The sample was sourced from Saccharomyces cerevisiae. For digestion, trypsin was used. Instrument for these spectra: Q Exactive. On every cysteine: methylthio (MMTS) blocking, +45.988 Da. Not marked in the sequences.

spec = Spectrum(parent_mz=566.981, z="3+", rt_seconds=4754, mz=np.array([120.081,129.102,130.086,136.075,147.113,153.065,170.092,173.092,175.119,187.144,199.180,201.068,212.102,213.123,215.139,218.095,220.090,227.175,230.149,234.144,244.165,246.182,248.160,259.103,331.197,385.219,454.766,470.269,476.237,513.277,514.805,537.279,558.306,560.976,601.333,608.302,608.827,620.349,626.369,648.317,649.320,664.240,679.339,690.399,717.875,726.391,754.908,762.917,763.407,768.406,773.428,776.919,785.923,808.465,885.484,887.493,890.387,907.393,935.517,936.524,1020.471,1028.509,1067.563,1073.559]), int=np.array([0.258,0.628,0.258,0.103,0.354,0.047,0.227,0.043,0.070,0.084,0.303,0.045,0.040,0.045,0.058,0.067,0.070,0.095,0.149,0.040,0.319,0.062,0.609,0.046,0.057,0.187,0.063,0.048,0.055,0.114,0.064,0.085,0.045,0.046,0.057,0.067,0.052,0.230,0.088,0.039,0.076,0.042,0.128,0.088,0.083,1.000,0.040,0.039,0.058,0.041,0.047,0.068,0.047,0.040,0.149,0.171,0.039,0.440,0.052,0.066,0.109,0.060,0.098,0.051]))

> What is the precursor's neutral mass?
1697.921 Da, found by subtracting 1.00728 from the m/z and multiplying the difference by 3.

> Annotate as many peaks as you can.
{"120.08": "imm(F)", "129.10": "y1-H2O", "130.09": "y1-NH3", "147.11": "y1", "173.09": "y3-H2O²⁺", "212.10": "int(PN)", "230.15": "y2-H2O", "248.16": "y2", "385.22": "b3", "513.28": "b4", "514.81": "b8²⁺", "560.98": "p-H2O³⁺", "620.35": "b10²⁺", "717.88": "b12-NH3²⁺", "726.39": "b12²⁺", "762.92": "y13-H2O²⁺", "763.41": "y13-NH3²⁺", "768.41": "b13-NH3²⁺", "773.43": "b6", "776.92": "b13²⁺"}

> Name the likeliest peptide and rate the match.
RLDQIFVRPNPDTK 0.99

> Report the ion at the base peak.
The ion b12²⁺ gives the peak at m/z 726.391; it corresponds to the first 12 residues (RLDQIFVRPNPD), charge 2+.

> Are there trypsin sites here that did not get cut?
1: after R1.

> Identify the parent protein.
FACT complex subunit SPT16 (SPT16, P32558), residues 679 to 692.

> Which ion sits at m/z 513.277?
Ion: b4. m/z: 513.277. Corresponds to the first 4 residues (RLDQ), charge 1+.